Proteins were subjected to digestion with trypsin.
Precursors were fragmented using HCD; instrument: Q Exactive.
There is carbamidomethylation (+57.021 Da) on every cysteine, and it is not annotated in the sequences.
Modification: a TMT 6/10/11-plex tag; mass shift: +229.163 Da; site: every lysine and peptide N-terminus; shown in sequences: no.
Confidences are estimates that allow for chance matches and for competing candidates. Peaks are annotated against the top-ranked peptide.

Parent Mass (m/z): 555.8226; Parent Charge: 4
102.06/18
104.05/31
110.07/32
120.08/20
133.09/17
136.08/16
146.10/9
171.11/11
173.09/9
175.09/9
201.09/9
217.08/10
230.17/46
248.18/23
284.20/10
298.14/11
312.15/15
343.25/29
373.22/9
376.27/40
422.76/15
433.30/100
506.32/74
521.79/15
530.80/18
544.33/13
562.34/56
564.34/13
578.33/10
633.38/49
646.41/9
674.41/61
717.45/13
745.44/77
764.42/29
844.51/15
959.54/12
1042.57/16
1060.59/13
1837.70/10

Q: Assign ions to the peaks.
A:
376.27 → y1 +K
433.30 → y2 +G
562.34 → y3 +E
633.38 → y4 +A
764.42 → y5 +M
343.25 → b1 +L
506.32 → b2 +Y
674.41 → b4 +PA
745.44 → b5 +A
844.51 → b6 +V
959.54 → b7 +D
1060.59 → b8 +T
544.33 → y3-H2O
1042.57 → b8-H2O
646.41 → a4
717.45 → a5
171.11 → internal AV
173.09 → internal AE-CO
201.09 → internal AE
217.08 → internal DT
284.20 → internal IVA
102.06 → immonium E
104.05 → immonium M
136.08 → immonium Y
230.17 → tag ion

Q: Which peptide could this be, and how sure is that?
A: LYPAAVDTIVAIMAEGK (confidence 99%)

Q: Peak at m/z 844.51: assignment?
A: The ion b6 accounts for m/z 844.51: the first 6 residues (LYPAAV), charge 1+.

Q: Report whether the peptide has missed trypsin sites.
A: None were missed.

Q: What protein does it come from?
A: Malignant T-cell-amplified sequence 1 (Mcts1, Q9DB27), residues 123 to 139.